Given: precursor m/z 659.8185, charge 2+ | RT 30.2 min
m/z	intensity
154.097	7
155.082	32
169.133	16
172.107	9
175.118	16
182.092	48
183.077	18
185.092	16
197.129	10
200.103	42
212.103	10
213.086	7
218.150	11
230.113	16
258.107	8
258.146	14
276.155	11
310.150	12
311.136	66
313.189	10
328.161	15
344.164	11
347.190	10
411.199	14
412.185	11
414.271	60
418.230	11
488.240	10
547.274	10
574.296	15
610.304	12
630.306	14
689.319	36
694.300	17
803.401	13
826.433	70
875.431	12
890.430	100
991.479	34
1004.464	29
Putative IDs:
#1 QAQTPVM(ox)EAAEK | confident
Elemental formula: C54H91N15O21S | Explained intensity: 67% | Cleavages seen: 8 of 11 | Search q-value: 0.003 | Measured neutral mass: 1317.622 Da | Order taken from the database: Q1-A2, P5-V6, E11-K12
Fragment matches:
ion	m/z
int(PV-CO)	169.133
a2	172.107
b2-H2O	182.092
b2-NH3	183.077
int(PV)	197.129
b2	200.103
int(QT-H2O)	212.103
int(QT)	230.113
y2-H2O	258.146
y2	276.155
b3-H2O	310.150
b3-NH3	311.136
b3	328.161
int(PVM(ox))	344.164
y3	347.190
b4-H2O	411.199
b4-NH3	412.185
y4	418.230
y5	547.274
y6-CH4SO	630.306
y6	694.300
y8-CH4SO	826.433
y8	890.430
y9	991.479

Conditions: Protein cleavage by trypsin. The measurements were made on Q Exactive.